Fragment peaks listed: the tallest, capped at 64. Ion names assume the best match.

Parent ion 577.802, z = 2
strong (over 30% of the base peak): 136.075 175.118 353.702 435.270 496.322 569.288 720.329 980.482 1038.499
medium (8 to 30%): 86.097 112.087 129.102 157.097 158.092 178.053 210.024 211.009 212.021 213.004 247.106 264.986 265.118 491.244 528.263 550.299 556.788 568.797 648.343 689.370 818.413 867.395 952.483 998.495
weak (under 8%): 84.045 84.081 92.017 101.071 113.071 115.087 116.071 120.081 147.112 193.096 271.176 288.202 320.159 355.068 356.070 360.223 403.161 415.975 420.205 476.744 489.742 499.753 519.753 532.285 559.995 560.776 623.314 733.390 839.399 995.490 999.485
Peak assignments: 84.045 (immonium E-H2O); 86.097 (immonium L/I); 112.087 (immonium R-NH3); 120.081 (immonium F); 129.102 (a2+); 136.075 (immonium Y); 157.097 (b2+); 158.092 (y1-NH3+); 175.118 (y1+); 271.176 (y2-NH3+); 288.202 (y2+); 320.159 (b3+); 353.702 (y5++); 435.270 (y3+); 491.244 (y7-NH3++); 499.753 (y7++); 519.753 (y8-NH3++); 528.263 (y8++); 532.285 (y4-H2O+); 550.299 (y4+); 568.797 (precursor-H2O++); 569.288 (precursor-NH3++); 689.370 (y5-NH3+); 720.329 (b6+); 818.413 (y6-NH3+); 839.399 (a7+); 867.395 (b7+); 952.483 (a8+); 980.482 (b8+); 998.495 (y7+); 1038.499 (y8-NH3+)
Putative peptide: VGYERDFLR, probability 99%
Elemental formula: C52H79N15O15 | Calculated monoisotopic mass: 1153.5880 Da | Bonds covered: 8 of 8 | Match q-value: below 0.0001 | Precursor neutral mass: 1153.589 Da | Residues whose order the peaks leave open: none

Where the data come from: Organisms in this study: Homo sapiens and Mus musculus. The peptides result from digestion with trypsin. Instrument = Q Exactive.